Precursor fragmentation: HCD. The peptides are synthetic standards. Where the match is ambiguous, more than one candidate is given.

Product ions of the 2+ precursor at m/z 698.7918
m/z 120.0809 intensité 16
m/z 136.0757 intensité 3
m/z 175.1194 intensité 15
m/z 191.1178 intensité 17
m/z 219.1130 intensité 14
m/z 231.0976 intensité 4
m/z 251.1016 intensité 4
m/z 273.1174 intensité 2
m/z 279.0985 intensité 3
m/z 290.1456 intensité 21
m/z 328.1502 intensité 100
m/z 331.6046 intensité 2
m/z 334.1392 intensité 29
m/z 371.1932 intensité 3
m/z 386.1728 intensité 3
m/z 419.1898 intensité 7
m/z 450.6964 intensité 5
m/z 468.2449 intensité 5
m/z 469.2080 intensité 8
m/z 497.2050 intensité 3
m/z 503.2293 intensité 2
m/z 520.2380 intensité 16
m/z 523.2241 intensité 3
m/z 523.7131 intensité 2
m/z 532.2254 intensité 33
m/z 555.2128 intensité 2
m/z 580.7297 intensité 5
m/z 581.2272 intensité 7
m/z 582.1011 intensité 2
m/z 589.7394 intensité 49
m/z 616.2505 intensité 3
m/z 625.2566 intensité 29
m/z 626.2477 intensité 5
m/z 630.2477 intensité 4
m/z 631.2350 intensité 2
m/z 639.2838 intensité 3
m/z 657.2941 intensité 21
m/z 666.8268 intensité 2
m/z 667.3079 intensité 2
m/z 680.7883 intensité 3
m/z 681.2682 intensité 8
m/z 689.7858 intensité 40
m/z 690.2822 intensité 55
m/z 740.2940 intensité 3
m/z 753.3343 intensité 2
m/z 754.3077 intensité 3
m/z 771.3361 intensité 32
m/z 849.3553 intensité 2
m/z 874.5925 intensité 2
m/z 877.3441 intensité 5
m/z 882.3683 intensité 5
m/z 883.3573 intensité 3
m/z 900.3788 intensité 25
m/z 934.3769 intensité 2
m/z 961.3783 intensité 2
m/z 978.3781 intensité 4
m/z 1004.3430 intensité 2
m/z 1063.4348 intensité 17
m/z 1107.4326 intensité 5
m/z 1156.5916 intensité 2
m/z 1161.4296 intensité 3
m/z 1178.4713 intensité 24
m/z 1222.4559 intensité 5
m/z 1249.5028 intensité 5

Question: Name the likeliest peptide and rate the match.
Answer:
* FADYENHTEDR	99%

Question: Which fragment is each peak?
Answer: Imm-F at 120.0809 | Imm-Y at 136.0757 | y1 at 175.1194 | a2 at 191.1178 | b2 at 219.1130 | int. TE at 231.0976 | int. DY-CO at 251.1016 | y2-NH3 at 273.1174 | int. DY at 279.0985 | y2 at 290.1456 | b3 at 334.1392 | y6²⁺ at 386.1728 | y3 at 419.1898 | y7²⁺ at 450.6964 | a4 at 469.2080 | b4 at 497.2050 | y4 at 520.2380 | y8-H2O²⁺ at 523.2241 | y8-NH3²⁺ at 523.7131 | y8²⁺ at 532.2254 | y9-H2O²⁺ at 580.7297 | y9-NH3²⁺ at 581.2272 | y9²⁺ at 589.7394 | y10-H2O²⁺ at 616.2505 | y10²⁺ at 625.2566 | b5 at 626.2477 | y5-H2O at 639.2838 | y5 at 657.2941 | prec-H2O²⁺ at 689.7858 | prec-NH3²⁺ at 690.2822 | b6 at 740.2940 | y6-H2O at 753.3343 | y6-NH3 at 754.3077 | y6 at 771.3361 | a7 at 849.3553 | b7 at 877.3441 | y7-H2O at 882.3683 | y7-NH3 at 883.3573 | y7 at 900.3788 | b8-NH3 at 961.3783 | b8 at 978.3781 | y8 at 1063.4348 | b9 at 1107.4326 | y9-NH3 at 1161.4296 | y9 at 1178.4713 | b10 at 1222.4559 | y10 at 1249.5028